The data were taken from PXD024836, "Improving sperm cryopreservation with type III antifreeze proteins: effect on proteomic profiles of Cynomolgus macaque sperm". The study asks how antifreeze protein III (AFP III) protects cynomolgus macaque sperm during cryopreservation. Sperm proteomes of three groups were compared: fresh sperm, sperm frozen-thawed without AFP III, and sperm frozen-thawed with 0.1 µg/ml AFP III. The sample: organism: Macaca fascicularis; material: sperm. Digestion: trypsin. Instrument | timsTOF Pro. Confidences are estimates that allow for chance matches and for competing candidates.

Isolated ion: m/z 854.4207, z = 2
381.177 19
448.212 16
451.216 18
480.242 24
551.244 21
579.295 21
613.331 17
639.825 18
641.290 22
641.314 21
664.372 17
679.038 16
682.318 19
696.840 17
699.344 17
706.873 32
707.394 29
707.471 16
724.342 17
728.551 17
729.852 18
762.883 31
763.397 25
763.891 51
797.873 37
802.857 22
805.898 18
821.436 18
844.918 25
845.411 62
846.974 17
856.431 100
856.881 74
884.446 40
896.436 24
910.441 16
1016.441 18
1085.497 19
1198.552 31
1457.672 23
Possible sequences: {"LHGTTLASDFN[Deamidated]DFIR": "tentative"}
Precursor neutral mass: 1706.827 Da
Fragment annotation: y9 (1085.497), y10 (1198.552), y13 (1457.672), y14 2+ (797.873), b9 (896.436), y11-H2O 2+ (641.314), b8-H2O (763.397), p-H2O 2+ (845.411)